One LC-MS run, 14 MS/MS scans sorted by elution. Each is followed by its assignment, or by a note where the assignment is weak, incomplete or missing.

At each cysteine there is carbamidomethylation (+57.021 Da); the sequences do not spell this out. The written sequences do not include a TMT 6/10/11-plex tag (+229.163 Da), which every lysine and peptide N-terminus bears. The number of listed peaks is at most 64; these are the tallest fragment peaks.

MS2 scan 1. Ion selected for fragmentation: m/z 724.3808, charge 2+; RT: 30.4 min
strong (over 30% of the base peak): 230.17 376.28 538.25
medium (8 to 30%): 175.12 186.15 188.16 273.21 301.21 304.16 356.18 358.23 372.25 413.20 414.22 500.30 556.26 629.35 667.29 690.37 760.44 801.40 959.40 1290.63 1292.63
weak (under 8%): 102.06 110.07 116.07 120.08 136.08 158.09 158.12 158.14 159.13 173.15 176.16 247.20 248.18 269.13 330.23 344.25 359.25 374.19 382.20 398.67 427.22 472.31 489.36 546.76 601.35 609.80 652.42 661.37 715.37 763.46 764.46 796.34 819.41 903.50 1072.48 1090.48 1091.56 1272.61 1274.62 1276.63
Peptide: AAQEEYIK and a calcium ion in place of two protons (+37.947 Da), position not fixed by the fragments 0.90
Assignments: imm(E) at 102.06, imm(Y) at 136.08, whole tag at 230.17, a1 at 273.21, b1 at 301.21, a2 at 344.25, y1-NH3 at 359.25, b2 at 372.25, y1 at 376.28, a3 at 472.31, y2 at 489.36, b3 at 500.30, a4 at 601.35, b4 at 629.35, y3 at 652.42, p-H2O²⁺ at 715.37, b5 at 796.34, y4-H2O at 801.40, y4 at 819.41, b6 at 959.40, b7 at 1072.48

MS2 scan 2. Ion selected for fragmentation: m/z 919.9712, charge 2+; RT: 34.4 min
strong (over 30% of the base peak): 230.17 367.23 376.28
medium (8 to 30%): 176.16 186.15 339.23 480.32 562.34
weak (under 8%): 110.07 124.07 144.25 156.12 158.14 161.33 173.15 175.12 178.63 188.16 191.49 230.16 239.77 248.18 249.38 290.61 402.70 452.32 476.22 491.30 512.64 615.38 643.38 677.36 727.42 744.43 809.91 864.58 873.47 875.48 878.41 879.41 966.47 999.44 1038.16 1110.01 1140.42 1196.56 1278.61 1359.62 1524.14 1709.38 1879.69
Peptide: HLYTEAW(+31.99)DADK 0.90
PTMs: dioxidation on W7; Bonds covered: 9 of 10; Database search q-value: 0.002
Assignments: imm(H) at 110.07, whole tag at 230.17, a1 at 339.23, b1 at 367.23, y1 at 376.28, a2 at 452.32, b2 at 480.32, y2 at 491.30, y3 at 562.34, a3 at 615.38, b3 at 643.38, y4 at 677.36, b4 at 744.43, b5 at 873.47, y5-NH3 at 878.41, y5-NH3 M+1 at 879.41, y6 at 966.47, y8 at 1196.56, y9 at 1359.62

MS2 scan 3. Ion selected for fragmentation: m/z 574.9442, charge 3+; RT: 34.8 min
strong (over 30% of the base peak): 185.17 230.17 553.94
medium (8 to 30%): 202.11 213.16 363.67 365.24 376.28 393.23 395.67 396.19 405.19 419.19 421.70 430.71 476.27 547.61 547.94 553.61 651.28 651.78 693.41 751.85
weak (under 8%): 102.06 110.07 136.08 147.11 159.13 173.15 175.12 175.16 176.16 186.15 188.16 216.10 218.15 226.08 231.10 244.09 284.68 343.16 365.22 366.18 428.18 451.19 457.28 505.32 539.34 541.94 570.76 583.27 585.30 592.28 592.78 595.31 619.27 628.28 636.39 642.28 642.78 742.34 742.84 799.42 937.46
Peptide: YM(+15.99)PPEEGPYK with a calcium ion in place of two protons (+37.947 Da); the site is not settled 0.85; alternatively anything else 0.15
Assignments: imm(E) at 102.06, imm(Y) at 136.08, whole tag at 230.17, a1 at 365.24, y1 at 376.28, b1 at 393.23, y5-H2O²⁺ at 421.70, y5²⁺ at 430.71, b2-CH4SO at 476.27, y2 at 539.34, p-CH4SO³⁺ at 553.61, y8-H2O²⁺ at 583.27, y8²⁺ at 592.28, y8²⁺ M+1 at 592.78, y3 at 636.39, y4 at 693.41, b5-CH4SO at 799.42

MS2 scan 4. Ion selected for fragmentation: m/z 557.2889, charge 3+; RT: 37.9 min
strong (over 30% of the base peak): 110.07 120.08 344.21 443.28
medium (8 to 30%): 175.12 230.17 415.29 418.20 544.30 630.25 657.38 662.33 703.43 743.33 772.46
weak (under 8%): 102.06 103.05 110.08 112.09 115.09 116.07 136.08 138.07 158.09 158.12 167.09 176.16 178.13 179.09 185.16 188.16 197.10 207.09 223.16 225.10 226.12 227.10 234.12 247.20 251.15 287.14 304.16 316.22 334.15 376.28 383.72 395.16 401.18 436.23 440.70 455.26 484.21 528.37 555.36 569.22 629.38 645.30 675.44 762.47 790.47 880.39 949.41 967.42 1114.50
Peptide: NVLFSHLD(-18.01)DNER 0.45; alternatively NVLFSHLDD(-18.01)NER 0.45
The peaks do not settle the modification site.
Assignments for the leading candidate: imm(E) at 102.06, imm(H) at 110.07, imm(R-NH3) at 112.09, imm(F) at 120.08, y1-NH3 at 158.09, y1 at 175.12, internal SH-CO at 197.10, internal SH-H2O at 207.09, internal HL-CO at 223.16, internal SH at 225.10, whole tag at 230.17, internal HL at 251.15, y2-NH3 at 287.14, y2 at 304.16, a1 at 316.22, b1 at 344.21, y3-NH3 at 401.18, a2 at 415.29, y3 at 418.20, y7²⁺ at 440.70, b2 at 443.28, b6-H2O²⁺ at 455.26, y8²⁺ at 484.21, a3 at 528.37, y5 at 630.25, a4 at 675.44, b4 at 703.43, y6 at 743.33, a5 at 762.47, b5-H2O at 772.46, b5 at 790.47, y7 at 880.39, y8-H2O at 949.41, y8 at 967.42, y9 at 1114.50

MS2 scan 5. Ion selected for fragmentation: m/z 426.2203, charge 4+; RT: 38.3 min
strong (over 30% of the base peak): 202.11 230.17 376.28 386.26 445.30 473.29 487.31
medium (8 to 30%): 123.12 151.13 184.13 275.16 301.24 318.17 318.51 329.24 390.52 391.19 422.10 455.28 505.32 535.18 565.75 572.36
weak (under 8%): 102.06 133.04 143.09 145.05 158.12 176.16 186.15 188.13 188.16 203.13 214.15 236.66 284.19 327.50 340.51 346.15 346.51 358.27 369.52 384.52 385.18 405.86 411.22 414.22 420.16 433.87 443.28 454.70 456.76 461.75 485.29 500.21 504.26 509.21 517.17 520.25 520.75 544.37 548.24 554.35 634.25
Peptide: VGSVLQEGCEK, carrying a calcium ion in place of two protons (+37.947 Da) at an undetermined site 0.90
Assignments: imm(E) at 102.06, imm(C(cam)) at 133.04, whole tag at 230.17, a1 at 301.24, b1 at 329.24, a2 at 358.27, y1 at 376.28, b2 at 386.26, a3 at 445.30, b3-H2O at 455.28, b3 at 473.29, y6-H2O²⁺ at 500.21, y6²⁺ at 509.21, a4 at 544.37, b4-H2O at 554.35, y7²⁺ at 565.75, b4 at 572.36

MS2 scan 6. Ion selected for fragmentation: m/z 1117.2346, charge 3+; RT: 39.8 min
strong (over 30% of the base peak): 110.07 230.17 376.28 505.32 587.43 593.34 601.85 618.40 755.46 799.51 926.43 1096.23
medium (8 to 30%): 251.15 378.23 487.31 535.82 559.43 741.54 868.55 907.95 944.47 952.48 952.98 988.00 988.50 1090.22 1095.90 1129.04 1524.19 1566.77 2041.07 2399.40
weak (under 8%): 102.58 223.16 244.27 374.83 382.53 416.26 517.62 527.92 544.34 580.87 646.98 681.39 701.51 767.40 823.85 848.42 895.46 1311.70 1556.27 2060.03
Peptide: KPDRDDW(+31.99)ESGLNAM(+15.99)ECALHLEK 0.85; alternatively anything else 0.15
PTMs: dioxidation on W7 and oxidation on M14; Bonds covered: 12 of 21; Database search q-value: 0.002
Assignments: imm(H) at 110.07, internal LH-CO at 223.16, whole tag at 230.17, internal LH at 251.15, y1 at 376.28, y4²⁺ at 378.23, y2-H2O at 487.31, y2 at 505.32, b5²⁺ at 535.82, a1 at 559.43, b1 at 587.43, b6²⁺ at 593.34, y3 at 618.40, y4 at 755.46, b3 at 799.51, y5 at 868.55, b11²⁺ at 895.46, b12²⁺ at 952.48, b13²⁺ at 988.00, p-CH4SO³⁺ at 1095.90, p-CH4SO³⁺ M+1 at 1096.23, y9-CH4SO at 1311.70

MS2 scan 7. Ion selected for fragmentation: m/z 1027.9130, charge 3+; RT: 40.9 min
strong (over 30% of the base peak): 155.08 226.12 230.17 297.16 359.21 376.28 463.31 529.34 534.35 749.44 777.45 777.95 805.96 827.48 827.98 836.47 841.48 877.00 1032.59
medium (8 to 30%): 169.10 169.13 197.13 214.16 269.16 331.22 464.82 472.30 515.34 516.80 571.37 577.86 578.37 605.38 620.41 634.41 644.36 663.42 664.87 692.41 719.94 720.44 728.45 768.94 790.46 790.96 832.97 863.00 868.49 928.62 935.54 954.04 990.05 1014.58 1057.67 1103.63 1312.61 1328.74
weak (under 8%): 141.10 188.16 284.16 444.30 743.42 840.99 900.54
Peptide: ELVKEPLGNDGAAPGAAPVSGSAASK isolated at M+1 0.99
PTMs: only the fixed ones; Bonds covered: 23 of 25; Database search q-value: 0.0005
Assignments: internal AP-CO at 141.10, internal PG at 155.08, internal AP at 169.10, internal PV-CO at 169.13, internal PV at 197.13, internal APG at 226.12, whole tag at 230.17, internal PVS at 284.16, internal GAAP at 297.16, a1 at 331.22, b1 at 359.21, y1 at 376.28, a2 at 444.30, y2 at 463.31, b4²⁺ at 464.82, b2 at 472.30, y9²⁺ at 516.80, b5²⁺ at 529.34, y3 at 534.35, b3 at 571.37, b6²⁺ at 577.86, b6²⁺ M+1 at 578.37, y4 at 605.38, b7²⁺ at 634.41, y13²⁺ at 664.87, y5 at 692.41, b9²⁺ at 719.94, b9²⁺ M+1 at 720.44, y6 at 749.44, b10-NH3²⁺ at 768.94, b10²⁺ at 777.45, b10²⁺ M+1 at 777.95, b11²⁺ at 805.96, b12-NH3²⁺ at 832.97, y7 at 836.47, b12²⁺ at 841.48, b13-NH3²⁺ at 868.49, b13²⁺ at 877.00, b4 at 928.62, y8 at 935.54, b15²⁺ at 954.04, y9-H2O at 1014.58, y9 at 1032.59, b5 at 1057.67, y10 at 1103.63, y13 at 1328.74

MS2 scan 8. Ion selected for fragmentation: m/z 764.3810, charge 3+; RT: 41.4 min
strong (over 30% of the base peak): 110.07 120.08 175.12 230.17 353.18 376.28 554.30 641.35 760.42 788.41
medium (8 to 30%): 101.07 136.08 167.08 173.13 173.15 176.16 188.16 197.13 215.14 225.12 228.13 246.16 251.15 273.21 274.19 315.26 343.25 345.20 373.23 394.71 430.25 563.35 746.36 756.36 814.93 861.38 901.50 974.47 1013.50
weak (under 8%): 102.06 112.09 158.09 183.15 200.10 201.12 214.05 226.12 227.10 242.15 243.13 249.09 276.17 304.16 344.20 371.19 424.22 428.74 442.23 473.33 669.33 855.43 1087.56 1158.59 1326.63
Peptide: E(+14.02)GPNFITM(+15.99)EGTVSDHIER 0.90
PTMs: methylation on E1 and oxidation on M8; Bonds covered: 12 of 17; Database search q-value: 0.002
Assignments: imm(E) at 102.06, imm(H) at 110.07, imm(R-NH3) at 112.09, imm(F) at 120.08, y1-NH3 at 158.09, internal TV-CO at 173.13, y1 at 175.12, internal IT-H2O at 197.13, internal TV at 201.12, internal IT at 215.14, internal IE-H2O at 225.12, whole tag at 230.17, internal IE at 243.13, internal TM(+15.99) at 249.09, internal HI at 251.15, y2 at 304.16, b1 at 373.23, b2 at 430.25, y4 at 554.30, b4 at 641.35, y5 at 669.33, y6 at 756.36, a5 at 760.42, b5 at 788.41, y7 at 855.43, b6 at 901.50, y9 at 1013.50, y12-CH4SO at 1326.63

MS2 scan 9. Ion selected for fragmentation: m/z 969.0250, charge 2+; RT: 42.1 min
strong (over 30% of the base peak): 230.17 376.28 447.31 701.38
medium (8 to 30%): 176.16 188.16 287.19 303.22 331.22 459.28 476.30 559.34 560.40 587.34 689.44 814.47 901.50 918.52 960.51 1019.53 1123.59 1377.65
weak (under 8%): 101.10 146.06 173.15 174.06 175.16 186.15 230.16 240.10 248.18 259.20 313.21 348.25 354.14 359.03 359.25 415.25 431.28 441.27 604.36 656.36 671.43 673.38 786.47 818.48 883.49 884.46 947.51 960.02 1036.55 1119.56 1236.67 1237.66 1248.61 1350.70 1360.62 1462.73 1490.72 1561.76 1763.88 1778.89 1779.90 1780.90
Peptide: TQQNLSW(+31.99)EEIAK 0.90
PTMs: dioxidation on W7; Bonds covered: 11 of 11; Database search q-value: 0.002
Assignments: whole tag at 230.17, a1 at 303.22, b1 at 331.22, y1-NH3 at 359.25, y1 at 376.28, a2 at 431.28, b2-H2O at 441.27, y2 at 447.31, b2 at 459.28, a3 at 559.34, y3 at 560.40, b3 at 587.34, y4-H2O at 671.43, a4 at 673.38, y4 at 689.44, b4 at 701.38, a5 at 786.47, b5 at 814.47, y5 at 818.48, b6-H2O at 883.49, b6-NH3 at 884.46, b6 at 901.50, p-H2O²⁺ at 960.02, p-NH3²⁺ at 960.51, y6-NH3 at 1019.53, y6 at 1036.55, b7 at 1119.56, y7 at 1123.59, y8 at 1236.67, b8 at 1248.61, y9 at 1350.70, b9-NH3 at 1360.62, b9 at 1377.65, b10 at 1490.72, b11 at 1561.76

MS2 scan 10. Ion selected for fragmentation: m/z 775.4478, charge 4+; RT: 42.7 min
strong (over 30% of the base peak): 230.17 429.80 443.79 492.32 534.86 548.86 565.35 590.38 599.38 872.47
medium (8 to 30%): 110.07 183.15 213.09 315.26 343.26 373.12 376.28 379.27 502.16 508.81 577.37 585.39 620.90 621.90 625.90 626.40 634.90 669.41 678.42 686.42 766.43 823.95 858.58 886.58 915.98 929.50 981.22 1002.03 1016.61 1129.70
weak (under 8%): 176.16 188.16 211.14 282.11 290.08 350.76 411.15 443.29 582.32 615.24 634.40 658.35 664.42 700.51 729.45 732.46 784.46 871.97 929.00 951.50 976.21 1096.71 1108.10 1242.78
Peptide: LKGEPLTASPDCEIIED(-18.01)GKK 0.75; alternatively LKGEPLTASPDCEIIE(-18.01)DGKK 0.10
The peaks do not settle the modification site.
Assignments for the leading candidate: internal PL-CO at 183.15, internal PL at 211.14, internal PD at 213.09, whole tag at 230.17, internal CE at 290.08, a1 at 315.26, b1 at 343.26, b2²⁺ at 350.76, internal PDC at 373.12, y1 at 376.28, b3²⁺ at 379.27, b4²⁺ at 443.79, b5²⁺ at 492.32, internal PDCE at 502.16, y5²⁺ at 508.81, b6²⁺ at 548.86, y6²⁺ at 565.35, b7-H2O²⁺ at 590.38, b7²⁺ at 599.38, internal PDCEI at 615.24, y7²⁺ at 621.90, b8-H2O²⁺ at 625.90, b8-H2O²⁺ M+1 at 626.40, b8²⁺ at 634.90, b9-H2O²⁺ at 669.41, b9²⁺ at 678.42, y8²⁺ at 686.42, b2 at 700.51, y9²⁺ at 766.43, b11²⁺ at 784.46, y10²⁺ at 823.95, a4 at 858.58, y11²⁺ at 872.47, b4 at 886.58, y12²⁺ at 915.98, b13²⁺ at 929.00, b13²⁺ M+1 at 929.50, y13²⁺ at 951.50, y14²⁺ at 1002.03, y5 at 1016.61, b6 at 1096.71, y6 at 1129.70, y7 at 1242.78

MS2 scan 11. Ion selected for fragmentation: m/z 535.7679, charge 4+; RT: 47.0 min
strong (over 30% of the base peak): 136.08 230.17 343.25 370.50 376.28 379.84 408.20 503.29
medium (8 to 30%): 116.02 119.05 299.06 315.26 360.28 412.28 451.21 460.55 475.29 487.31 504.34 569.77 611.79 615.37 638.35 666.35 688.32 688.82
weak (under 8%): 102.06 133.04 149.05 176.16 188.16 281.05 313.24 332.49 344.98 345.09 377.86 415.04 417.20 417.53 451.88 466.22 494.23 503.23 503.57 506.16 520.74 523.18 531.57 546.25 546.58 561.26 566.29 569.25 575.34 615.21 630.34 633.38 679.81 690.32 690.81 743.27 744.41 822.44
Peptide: LCYVGYNIEQEQK plus a calcium ion in place of two protons (+37.947 Da), site not determined 0.90
Assignments: imm(E) at 102.06, imm(C(cam)) at 133.04, imm(Y) at 136.08, whole tag at 230.17, a1 at 315.26, b1 at 343.25, y1 at 376.28, a2 at 475.29, y2-NH3 at 487.31, b2 at 503.29, y2 at 504.34, internal NIE(+37.95)Q at 523.18, y7-NH3²⁺ at 569.77, y3-H2O at 615.37, y3 at 633.38, a3 at 638.35, b3 at 666.35, y9-NH3²⁺ at 679.81, y9²⁺ at 688.32, y9²⁺ M+1 at 688.82, y4-NH3 at 744.41, b5 at 822.44

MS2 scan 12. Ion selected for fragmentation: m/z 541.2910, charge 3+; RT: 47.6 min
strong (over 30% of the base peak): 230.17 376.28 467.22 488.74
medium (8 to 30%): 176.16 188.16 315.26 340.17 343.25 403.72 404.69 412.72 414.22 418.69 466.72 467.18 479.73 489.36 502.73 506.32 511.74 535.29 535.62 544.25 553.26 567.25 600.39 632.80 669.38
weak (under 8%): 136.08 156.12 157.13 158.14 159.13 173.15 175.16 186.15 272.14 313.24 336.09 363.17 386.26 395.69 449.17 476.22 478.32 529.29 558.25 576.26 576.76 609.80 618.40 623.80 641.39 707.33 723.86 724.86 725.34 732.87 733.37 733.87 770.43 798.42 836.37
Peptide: LYYEPAELK, carrying a calcium ion in place of two protons (+37.947 Da) at an undetermined site 0.90
Assignments: imm(Y) at 136.08, whole tag at 230.17, a1 at 315.26, internal E(+37.95)PA at 336.09, b1 at 343.25, y1 at 376.28, a2 at 478.32, y2 at 489.36, b2 at 506.32, p-H2O³⁺ at 535.29, p-H2O³⁺ M+1 at 535.62, y3-H2O at 600.39, y3 at 618.40, a3 at 641.39, b3 at 669.38, b4 at 836.37

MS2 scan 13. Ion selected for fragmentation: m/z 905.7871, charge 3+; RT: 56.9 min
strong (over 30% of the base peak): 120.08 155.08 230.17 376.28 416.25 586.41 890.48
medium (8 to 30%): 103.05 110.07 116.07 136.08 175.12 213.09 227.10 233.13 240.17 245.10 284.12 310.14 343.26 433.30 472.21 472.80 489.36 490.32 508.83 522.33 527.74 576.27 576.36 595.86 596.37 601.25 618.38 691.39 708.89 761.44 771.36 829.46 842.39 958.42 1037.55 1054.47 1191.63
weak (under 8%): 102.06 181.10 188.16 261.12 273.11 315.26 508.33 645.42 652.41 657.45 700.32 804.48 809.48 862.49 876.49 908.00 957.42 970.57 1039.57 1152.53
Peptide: LFQE(+14.02)EFPGIPYPPDAAVECHR 0.85; alternatively anything else 0.15
PTMs: methylation on E4; Bonds covered: 16 of 20; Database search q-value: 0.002
Assignments: imm(E) at 102.06, imm(H) at 110.07, imm(F) at 120.08, imm(Y) at 136.08, y1 at 175.12, whole tag at 230.17, internal PDA at 284.12, internal PPD at 310.14, a1 at 315.26, b1 at 343.26, y3 at 472.21, b2 at 490.32, y9²⁺ at 527.74, y10²⁺ at 576.27, y4 at 601.25, b3 at 618.38, y5 at 700.32, b4 at 761.44, y6 at 771.36, y7 at 842.39, a5 at 862.49, b5 at 890.48, y8 at 957.42, y8 M+1 at 958.42, b6 at 1037.55, y9 at 1054.47, b8 at 1191.63

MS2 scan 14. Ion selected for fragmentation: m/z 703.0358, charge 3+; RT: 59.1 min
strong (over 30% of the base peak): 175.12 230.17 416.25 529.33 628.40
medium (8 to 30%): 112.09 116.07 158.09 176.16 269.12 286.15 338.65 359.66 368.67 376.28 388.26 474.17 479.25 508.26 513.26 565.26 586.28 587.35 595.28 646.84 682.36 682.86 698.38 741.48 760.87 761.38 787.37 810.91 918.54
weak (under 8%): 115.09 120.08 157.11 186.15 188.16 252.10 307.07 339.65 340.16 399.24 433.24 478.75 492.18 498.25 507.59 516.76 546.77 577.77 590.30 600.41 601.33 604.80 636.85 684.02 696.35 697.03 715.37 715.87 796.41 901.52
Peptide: WLVLCNPGLAEVIAER, carrying a calcium ion in place of two protons (+37.947 Da) at an undetermined site 0.90
Assignments: imm(R-NH3) at 112.09, y1-H2O at 157.11, y1-NH3 at 158.09, y1 at 175.12, whole tag at 230.17, internal NPG at 269.12, y2-H2O at 286.15, y6-H2O²⁺ at 368.67, a1 at 388.26, b1 at 416.25, b2 at 529.33, y10²⁺ at 546.77, y5 at 587.35, y11-NH3²⁺ at 595.28, a3 at 600.41, b3 at 628.40, p-H2O³⁺ at 697.03, b4 at 741.48, b5 at 901.52

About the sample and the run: Taxonomy: Mus musculus. Experimental condition: strain: C57BL/6 background; material: tibialis anterior muscle; health: mixed: healthy and Duchenne muscular dystrophy models; time: 80 weeks of age; multiplexed genotypes: wild type, mdx, mdx52 (3 mice each); fraction: IEF fraction 57. Enzymatic digestion was performed using trypsin. Note that the data were acquired on Q Exactive with HCD fragmentation.